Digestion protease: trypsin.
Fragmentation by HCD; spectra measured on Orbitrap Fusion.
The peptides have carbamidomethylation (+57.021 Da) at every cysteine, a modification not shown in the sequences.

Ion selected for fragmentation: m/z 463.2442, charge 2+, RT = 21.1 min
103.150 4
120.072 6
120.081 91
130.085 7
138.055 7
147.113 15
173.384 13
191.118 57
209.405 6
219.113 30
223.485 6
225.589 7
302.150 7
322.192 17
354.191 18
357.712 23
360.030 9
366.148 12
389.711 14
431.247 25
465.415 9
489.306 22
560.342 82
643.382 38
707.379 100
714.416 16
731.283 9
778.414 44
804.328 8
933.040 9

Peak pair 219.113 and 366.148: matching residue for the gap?
Gap: 147.035 | Match: methionine (M) with oxidation | Residue mass: 147.035

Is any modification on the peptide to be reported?
Yes, it carries oxidation on M3.

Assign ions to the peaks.
y1 +K at 147.113, y4 +TQI at 489.306, y5 +A at 560.342, y6 +M[Oxidation] at 707.379, y6++ at 354.191, y7 +A at 778.414, y7++ at 389.711, b2 +FA at 219.113, b3 +M[Oxidation] at 366.148, y1-NH3 at 130.085, y6-CH4SO at 643.382, y6-CH4SO++ at 322.192, y7-CH4SO at 714.416, y7-CH4SO++ at 357.712, b3-CH4SO at 302.150, a2 at 191.118, precursor-CH4SO++ at 431.247, imm. F at 120.081

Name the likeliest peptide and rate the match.
FAM[Oxidation]ATQIK (secure, 99%)

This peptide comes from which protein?
D-alanyl-D-alanine carboxypeptidase (FEAC_08450, A0A0D8FWD0), residues 281 to 288.

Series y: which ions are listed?
y1, y4, y5, y6 and y7.